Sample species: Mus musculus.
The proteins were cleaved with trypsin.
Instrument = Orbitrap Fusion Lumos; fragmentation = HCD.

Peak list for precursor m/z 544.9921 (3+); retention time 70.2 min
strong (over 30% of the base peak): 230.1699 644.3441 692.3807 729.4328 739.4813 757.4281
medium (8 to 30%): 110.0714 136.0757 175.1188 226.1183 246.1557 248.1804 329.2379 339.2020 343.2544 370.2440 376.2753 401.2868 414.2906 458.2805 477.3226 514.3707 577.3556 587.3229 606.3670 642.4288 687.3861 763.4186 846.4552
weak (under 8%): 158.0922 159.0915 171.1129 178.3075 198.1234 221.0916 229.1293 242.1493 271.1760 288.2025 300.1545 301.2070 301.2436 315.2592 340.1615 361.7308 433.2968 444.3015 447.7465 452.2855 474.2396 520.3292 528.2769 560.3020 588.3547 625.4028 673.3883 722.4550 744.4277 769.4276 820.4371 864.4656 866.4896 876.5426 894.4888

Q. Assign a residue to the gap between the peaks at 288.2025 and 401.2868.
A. The spacing comes out at 113.0843. That corresponds to leucine or isoleucine (L/I), residue mass 113.0841.

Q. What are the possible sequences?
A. [TMT6plex]-VEEGLHPQIIIR
Match confidence: 0.99

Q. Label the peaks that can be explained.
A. 175.1188 y1 +R, 288.2025 y2 +I, 401.2868 y3 +I, 514.3707 y4 +I, 642.4288 y5 +Q, 739.4813 y6 +P, 370.2440 y6^2, 876.5426 y7 +H, 329.2379 b1 +[TMT6plex]-V, 458.2805 b2 +E, 587.3229 b3 +E, 644.3441 b4 +G, 757.4281 b5 +L, 894.4888 b6 +H, 447.7465 b6^2, 560.3020 b8^2 +PQ, 673.3883 b10^2 +II, 158.0922 y1-17, 271.1760 y2-17, 625.4028 y5-17, 722.4550 y6-17, 361.7308 y6-17^2, 301.2436 a1, 729.4328 a5, 866.4896 a6, 171.1129 internal-GL, 198.1234 internal-PQ-28, 226.1183 internal-PQ, 242.1493 internal-QI, 300.1545 internal-EGL, 339.2020 internal-PQI, 452.2855 internal-PQII, 110.0714 immonium H, 230.1699 whole tag

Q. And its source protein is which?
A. T-complex protein 1 subunit eta (Cct7, P80313), residues 112 to 123.

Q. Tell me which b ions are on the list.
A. b1, b2, b3, b4, b5, b6, b8 and b10.

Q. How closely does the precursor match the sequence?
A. Since the calculated m/z is 544.9927, the error works out to -1.0 ppm.